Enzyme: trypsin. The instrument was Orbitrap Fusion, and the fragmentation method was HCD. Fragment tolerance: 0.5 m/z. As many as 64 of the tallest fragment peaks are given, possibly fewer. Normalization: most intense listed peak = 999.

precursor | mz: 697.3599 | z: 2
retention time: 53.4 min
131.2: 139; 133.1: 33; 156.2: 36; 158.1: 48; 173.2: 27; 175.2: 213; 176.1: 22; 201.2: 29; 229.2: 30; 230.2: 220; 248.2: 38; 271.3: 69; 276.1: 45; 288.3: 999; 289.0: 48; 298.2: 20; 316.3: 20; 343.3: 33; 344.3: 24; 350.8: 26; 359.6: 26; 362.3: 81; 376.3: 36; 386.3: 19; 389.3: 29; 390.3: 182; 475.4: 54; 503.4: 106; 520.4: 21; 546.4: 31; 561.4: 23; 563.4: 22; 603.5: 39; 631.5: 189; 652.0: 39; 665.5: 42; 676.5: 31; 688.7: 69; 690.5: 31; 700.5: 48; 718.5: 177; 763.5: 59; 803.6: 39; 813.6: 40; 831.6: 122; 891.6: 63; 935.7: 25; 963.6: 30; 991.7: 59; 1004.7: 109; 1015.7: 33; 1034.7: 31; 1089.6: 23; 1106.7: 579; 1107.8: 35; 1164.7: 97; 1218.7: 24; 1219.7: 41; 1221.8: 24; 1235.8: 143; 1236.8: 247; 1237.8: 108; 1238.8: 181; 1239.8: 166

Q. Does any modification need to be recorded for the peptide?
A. Yes. Reportable: a TMT 6/10/11-plex tag on the N-terminus, carbamidomethylation on C1 and carbamidomethylation on C6.

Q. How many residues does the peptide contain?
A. Length: 9 residues.

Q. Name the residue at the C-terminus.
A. Arginine (R)

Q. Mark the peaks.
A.
175.2	y1 +R
288.3	y2 +L
563.4	y4 +C[Carbamidomethyl]D
676.5	y5 +L
763.5	y6 +S
891.6	y7 +Q
1004.7	y8 +L
390.3	b1 +[TMT6plex]-C[Carbamidomethyl]
503.4	b2 +L
631.5	b3 +Q
718.5	b4 +S
831.6	b5 +L
991.7	b6 +C[Carbamidomethyl]
1106.7	b7 +D
1219.7	b8 +L
271.3	y2-NH3
386.3	y3-NH3
546.4	y4-NH3
700.5	b4-H2O
813.6	b5-H2O
1089.6	b7-NH3
362.3	a1
475.4	a2
603.5	a3
690.5	a4
803.6	a5
963.6	a6
1107.8	b7 iso1

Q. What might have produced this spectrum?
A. [TMT6plex]-C[Carbamidomethyl]LQSLC[Carbamidomethyl]DLR
How sure: secure

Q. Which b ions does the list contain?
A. b1, b2, b3, b4, b5, b6, b7 and b8.

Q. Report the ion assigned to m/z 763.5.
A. It is y6 at m/z 763.5: the last 6 residues (SLCDLR), charge 1+.

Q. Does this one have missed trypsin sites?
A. No site was missed.